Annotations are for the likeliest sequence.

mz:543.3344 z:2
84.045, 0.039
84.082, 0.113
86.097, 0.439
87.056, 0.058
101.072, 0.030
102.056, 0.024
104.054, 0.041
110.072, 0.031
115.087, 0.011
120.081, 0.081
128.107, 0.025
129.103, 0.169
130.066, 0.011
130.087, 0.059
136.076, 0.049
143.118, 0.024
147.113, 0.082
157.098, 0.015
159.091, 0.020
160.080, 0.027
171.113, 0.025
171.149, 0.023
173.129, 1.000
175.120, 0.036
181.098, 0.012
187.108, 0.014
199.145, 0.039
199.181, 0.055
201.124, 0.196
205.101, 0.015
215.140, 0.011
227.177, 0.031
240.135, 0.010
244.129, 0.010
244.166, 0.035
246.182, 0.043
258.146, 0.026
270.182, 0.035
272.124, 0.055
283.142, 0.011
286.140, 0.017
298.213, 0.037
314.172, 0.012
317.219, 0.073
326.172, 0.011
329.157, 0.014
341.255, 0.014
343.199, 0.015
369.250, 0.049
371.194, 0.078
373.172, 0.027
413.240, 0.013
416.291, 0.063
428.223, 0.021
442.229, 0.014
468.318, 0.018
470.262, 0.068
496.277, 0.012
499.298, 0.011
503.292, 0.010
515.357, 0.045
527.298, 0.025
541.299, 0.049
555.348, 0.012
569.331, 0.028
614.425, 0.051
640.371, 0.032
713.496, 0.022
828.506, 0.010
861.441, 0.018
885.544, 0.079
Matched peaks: y_1 +K = 147.113, y_2 +V = 246.182, y_3 +A = 317.219, y_4 +V = 416.291, y_5 +V = 515.357, y_6 +V = 614.425, y_7 +V = 713.496, y_9 +GD = 885.544, b_2 +SL = 201.124, b_3 +G = 258.146, b_4 +D = 373.172, y_1-H2O = 129.103, y_1-NH3 = 130.087, b_3-H2O = 240.135, a_2 = 173.129, LG-CO internal = 143.118, LG internal = 171.113, VV-CO internal = 171.149, VV internal = 199.145, VVA internal = 270.182, GDV internal = 272.124, LGD internal = 286.140, VVV internal = 298.213, DVV internal = 314.172, VVVA internal = 369.250, GDVV internal = 371.194, DVVV internal = 413.240, immonium K-NH3 = 84.082, immonium L/I = 86.097
Suggested sequence: SLGDVVVVAVK 0.99
PTMs: none
Formula: C49H88N12O15
Calculated monoisotopic mass: 1084.6492 Da
Explained intensity: 73%
Bonds covered: 9 of 10
Protein match: Large ribosomal subunit protein uL14 (rplN, A0A0K2G9V3)
Neutral mass: 1084.654 Da
Stretches of unproven order: S1-L2

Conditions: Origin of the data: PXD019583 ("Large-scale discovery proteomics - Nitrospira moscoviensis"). Biological source: Nitrospira moscoviensis. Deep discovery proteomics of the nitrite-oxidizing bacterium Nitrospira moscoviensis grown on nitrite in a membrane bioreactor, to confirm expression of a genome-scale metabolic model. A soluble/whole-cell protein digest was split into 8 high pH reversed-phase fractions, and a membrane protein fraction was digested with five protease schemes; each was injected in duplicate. The sample: strain: M-1; genome: NZ_CP011801.1; material: cells; medium: NOB mineral salts medium with nitrite; setting: membrane bioreactor, steady state; extract: membrane protein fraction (DDM solubilised). Cleaved with trypsin. MS used: Q Exactive.